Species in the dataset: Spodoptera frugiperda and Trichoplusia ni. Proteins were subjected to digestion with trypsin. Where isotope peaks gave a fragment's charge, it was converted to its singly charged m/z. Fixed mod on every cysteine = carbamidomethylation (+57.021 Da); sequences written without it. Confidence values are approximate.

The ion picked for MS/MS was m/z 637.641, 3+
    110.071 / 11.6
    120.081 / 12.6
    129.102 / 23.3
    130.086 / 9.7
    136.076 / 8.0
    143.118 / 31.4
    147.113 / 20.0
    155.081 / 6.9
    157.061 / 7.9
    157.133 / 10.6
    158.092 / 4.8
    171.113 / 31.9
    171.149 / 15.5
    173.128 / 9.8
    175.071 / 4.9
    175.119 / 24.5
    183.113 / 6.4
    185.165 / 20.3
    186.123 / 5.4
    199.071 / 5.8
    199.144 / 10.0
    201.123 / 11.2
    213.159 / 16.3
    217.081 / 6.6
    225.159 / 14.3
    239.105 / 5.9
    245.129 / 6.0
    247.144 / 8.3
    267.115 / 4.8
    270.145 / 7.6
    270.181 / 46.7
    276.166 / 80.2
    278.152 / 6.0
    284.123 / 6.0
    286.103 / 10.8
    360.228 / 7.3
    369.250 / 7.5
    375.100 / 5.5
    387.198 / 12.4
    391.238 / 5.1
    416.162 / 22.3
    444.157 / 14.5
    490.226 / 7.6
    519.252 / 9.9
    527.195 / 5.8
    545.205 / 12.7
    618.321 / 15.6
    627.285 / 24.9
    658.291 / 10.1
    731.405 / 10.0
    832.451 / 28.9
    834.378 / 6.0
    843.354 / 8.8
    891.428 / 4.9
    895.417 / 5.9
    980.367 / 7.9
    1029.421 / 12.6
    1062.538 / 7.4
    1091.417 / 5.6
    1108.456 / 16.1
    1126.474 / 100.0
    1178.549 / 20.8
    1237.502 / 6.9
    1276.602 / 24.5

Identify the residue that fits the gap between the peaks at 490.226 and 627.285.
It works out to 137.059, which fits histidine (H) (residue mass 137.059).

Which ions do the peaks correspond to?
y1 +K 147.113
y4 +NND 490.226
y5 +H 627.285
y7 +TD 843.354
y9 +GE 1029.421
y10 +P 1126.474
b2 +GL 171.113
b3 +V 270.181
b4 +V 369.250
y1-H2O 129.102
y1-NH3 130.086
y10-H2O 1108.456
y11-H2O 1237.502
a2 143.118
internal-EPG 284.123
immonium H 110.071

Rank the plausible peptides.
1) GLVVLSSEPGETDHNNDK, firm